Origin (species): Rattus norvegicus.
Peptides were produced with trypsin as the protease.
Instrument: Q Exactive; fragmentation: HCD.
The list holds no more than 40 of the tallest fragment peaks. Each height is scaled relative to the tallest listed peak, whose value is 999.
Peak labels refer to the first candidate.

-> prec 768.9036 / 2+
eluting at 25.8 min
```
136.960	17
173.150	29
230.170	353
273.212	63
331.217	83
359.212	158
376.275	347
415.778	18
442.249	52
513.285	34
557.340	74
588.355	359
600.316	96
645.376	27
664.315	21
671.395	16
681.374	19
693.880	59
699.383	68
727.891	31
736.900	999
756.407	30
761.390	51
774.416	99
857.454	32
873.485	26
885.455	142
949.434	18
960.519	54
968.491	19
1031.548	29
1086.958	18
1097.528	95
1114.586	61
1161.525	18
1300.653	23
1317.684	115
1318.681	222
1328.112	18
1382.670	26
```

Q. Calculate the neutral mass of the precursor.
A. The value is 1535.793 Da, the product of (m/z − 1.00728) and 2.

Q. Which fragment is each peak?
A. {"376.275": "y1", "588.355": "y3", "774.416": "y5", "873.485": "y6", "960.519": "y7", "1031.548": "y8", "359.212": "b1", "664.315": "b4", "1161.525": "b9", "699.383": "y4-H2O", "756.407": "y5-H2O", "1114.586": "y9-CH4SO", "442.249": "b2-CH4SO", "513.285": "b3-CH4SO", "600.316": "b4-CH4SO", "1097.528": "b9-CH4SO", "331.217": "a1", "736.900": "parent-CH4SO++", "230.170": "tag ion"}

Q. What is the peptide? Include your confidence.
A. (tmt)-EM(ox)ASVGEPDK(tmt), 0.99

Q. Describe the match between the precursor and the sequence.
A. The error is +1.3 ppm, given a calculated m/z of 768.9026.